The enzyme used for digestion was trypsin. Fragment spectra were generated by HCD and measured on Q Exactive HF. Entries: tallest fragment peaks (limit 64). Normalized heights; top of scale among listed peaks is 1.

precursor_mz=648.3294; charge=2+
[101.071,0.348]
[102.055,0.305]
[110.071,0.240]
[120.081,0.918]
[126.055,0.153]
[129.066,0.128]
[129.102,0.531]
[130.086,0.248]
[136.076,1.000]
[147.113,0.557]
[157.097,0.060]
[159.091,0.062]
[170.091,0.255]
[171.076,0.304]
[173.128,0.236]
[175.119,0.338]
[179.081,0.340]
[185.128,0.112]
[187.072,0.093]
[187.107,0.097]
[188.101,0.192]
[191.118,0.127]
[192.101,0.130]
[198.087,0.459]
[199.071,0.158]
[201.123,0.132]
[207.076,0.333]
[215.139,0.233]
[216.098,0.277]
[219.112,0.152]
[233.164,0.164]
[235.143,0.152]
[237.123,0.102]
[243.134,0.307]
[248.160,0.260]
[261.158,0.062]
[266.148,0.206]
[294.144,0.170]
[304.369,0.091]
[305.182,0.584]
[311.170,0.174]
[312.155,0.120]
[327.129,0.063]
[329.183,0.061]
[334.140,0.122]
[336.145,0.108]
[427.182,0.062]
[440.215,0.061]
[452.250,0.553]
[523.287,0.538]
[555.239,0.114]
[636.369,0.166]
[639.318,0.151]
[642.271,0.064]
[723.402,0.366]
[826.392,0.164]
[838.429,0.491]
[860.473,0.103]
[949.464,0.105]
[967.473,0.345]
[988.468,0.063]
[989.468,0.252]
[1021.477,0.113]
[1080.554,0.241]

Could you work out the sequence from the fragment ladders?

The precursor appears at m/z 648.3294 with charge 2+; its neutral mass is 1294.644 Da.

The y-ion series, read from the C-terminus, with a start of 19.018 (water plus a proton):
y1 147.113: +128.095 = K
y2 248.160: +101.047 = T
y3 305.182: +57.022 = G
y4 452.250: +147.068 = F
y5 523.287: +71.037 = A
y6 636.369: +113.082 = L/I
y7 723.402: +87.033 = S
y8 838.429: +115.027 = D
y9 967.473: +129.044 = E
y10 1080.554: +113.081 = L/I
Interval from the last y ion to the full peptide (MH+): 215.10 = a gap that may be N + T, or Q + S (this step gives no order)

The b series is read from the N-terminus and starts from a proton (1.007):
b2 216.098: +215.091 = a gap that may be N + T, or Q + S (this step gives no order)
b3 329.183: +113.085 = L/I

Partial sequence: (215.091 Da)LEDSLAFGTK. L is written for L/I.

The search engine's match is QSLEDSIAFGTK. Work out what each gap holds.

QS weighs 215.091, for the gap of 215.091.
Calculated mass 1294.640 Da; observed 1294.644 Da.

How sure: 99%
Fragment ions:
| m/z | ion |
|---|---|
| 101.071 | a1 |
| 102.055 | immonium E |
| 120.081 | immonium F |
| 129.102 | y1-H2O |
| 130.086 | y1-NH3 |
| 147.113 | y1 |
| 173.128 | internal SL-CO |
| 185.128 | internal IA |
| 188.101 | a2 |
| 191.118 | internal AF-CO |
| 198.087 | b2-H2O |
| 199.071 | b2-NH3 |
| 201.123 | internal SL |
| 215.139 | internal LE-CO |
| 216.098 | b2 |
| 219.112 | internal AF |
| 243.134 | internal LE |
| 248.160 | y2 |
| 305.182 | y3 |
| 311.170 | b3-H2O |
| 312.155 | b3-NH3 |
| 329.183 | b3 |
| 440.215 | b4-H2O |
| 452.250 | y4 |
| 523.287 | y5 |
| 555.239 | b5-H2O |
| 636.369 | y6 |
| 639.318 | precursor-H2O 2+ |
| 642.271 | b6-H2O |
| 723.402 | y7 |
| 826.392 | b8-H2O |
| 838.429 | y8 |
| 949.464 | y9-H2O |
| 967.473 | y9 |
| 1080.554 | y10 |